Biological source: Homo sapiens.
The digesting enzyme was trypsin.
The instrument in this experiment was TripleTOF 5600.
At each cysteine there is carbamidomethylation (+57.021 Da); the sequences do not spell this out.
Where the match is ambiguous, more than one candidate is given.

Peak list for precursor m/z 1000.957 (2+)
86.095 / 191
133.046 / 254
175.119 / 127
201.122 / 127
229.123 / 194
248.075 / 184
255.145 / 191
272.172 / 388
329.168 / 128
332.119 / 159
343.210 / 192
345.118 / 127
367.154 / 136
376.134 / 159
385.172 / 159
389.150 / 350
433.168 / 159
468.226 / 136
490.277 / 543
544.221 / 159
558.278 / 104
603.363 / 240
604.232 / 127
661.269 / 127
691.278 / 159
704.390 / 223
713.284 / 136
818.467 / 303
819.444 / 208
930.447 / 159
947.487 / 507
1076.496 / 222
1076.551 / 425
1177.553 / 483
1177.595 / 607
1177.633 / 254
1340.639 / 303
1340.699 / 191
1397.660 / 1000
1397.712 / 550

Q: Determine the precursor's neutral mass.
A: 1999.899 Da. Working: subtract the proton mass 1.00728 from the m/z, then multiply by 2.

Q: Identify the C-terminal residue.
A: R (arginine).

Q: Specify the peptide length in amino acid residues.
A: Number of residues: 17.

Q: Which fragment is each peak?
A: y1 175.119, y2 272.172, y3 343.210, y4 490.277, y5 603.363, y7 818.467, y8 947.487, y9 1076.551, y10 1177.595, y11 1340.639, y12 1397.660, b3 389.150, b5 604.232, b6 661.269, y2-NH3 255.145, a2 201.122, immonium L/I 86.095

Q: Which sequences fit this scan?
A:
* LDCSQGYTEENTIFAPR	0.99